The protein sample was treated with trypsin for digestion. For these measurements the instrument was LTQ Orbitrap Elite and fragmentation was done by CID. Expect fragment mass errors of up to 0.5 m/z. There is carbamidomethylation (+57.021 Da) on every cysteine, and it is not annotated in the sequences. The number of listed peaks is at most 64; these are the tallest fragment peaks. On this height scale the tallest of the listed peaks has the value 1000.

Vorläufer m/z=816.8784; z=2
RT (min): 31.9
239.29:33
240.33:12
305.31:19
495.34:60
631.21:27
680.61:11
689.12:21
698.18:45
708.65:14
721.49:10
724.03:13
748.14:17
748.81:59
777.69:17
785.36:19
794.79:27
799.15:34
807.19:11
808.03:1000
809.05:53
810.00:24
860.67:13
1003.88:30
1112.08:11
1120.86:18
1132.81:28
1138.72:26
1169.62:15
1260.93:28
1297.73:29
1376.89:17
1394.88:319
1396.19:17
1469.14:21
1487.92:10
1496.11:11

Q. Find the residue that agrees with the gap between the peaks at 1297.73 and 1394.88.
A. The two peaks differ by 97.15; this matches proline (P), residue mass 97.05.

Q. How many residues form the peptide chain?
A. Residue count: 15.

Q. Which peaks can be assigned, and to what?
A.
- y3, 305.31
- y4, 495.34
- y12, 1297.73
- y13, 1394.88
- y13^2, 698.18
- y14^2, 748.81
- b2, 239.29
- b11, 1138.72
- y13-H2O^2, 689.12
- p-H2O^2, 808.03

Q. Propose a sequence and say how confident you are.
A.
- HTPEGATLESDW[+3.9949]SAK	90%

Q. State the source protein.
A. Transketolase-1, chloroplastic (TKL-1, Q8RWV0), residues 376 to 390; the same sequence is also encoded elsewhere (other genes: 1).

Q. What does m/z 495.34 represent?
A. The identity of the m/z 495.34 peak is y4: the last 4 residues (WSAK), charge 1+.

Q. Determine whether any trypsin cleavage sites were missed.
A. Zero.